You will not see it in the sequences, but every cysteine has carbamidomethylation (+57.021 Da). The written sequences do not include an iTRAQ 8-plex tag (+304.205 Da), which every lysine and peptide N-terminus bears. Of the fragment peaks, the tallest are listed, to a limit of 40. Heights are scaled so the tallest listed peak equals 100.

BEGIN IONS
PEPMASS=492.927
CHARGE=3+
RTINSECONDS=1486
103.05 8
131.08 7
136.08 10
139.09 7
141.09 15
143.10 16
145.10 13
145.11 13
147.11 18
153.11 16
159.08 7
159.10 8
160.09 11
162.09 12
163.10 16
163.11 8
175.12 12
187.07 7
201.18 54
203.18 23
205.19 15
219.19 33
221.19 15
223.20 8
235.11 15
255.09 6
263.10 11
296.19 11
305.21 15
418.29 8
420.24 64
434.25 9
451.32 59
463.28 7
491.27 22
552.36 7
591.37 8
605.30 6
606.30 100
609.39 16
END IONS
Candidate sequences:
1) DADFN[+0.9840]GTK (95%)
Molecular formula: C50[13C]14H101N15[15N]2O22; Protein: Myosin-11 (MYH11, P35749); Residues: 1962-1969; Taxon: Homo sapiens; Neutral mass: 1475.759 Da; Residues whose order the peaks leave open: F4-N5
Annotation:
451.32: y1
552.36: y2
609.39: y3
420.24: b1
491.27: b2
606.30: b3
591.37: y3-H2O
296.19: y3-H2O^2+
463.28: a2
131.08: int(GT-CO)
159.08: int(GT)
187.07: int(AD)
235.11: int(DF-CO)
263.10: int(DF)
305.21: intact tag

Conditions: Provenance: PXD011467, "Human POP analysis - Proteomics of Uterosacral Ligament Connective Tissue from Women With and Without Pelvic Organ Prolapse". Organism: Homo sapiens. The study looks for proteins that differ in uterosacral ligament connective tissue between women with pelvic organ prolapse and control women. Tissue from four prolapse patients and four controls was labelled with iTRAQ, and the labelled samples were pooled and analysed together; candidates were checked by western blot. Sample details: material: uterosacral ligament connective tissue. Peptides were generated by digestion with trypsin. Analysis was carried out on Q Exactive.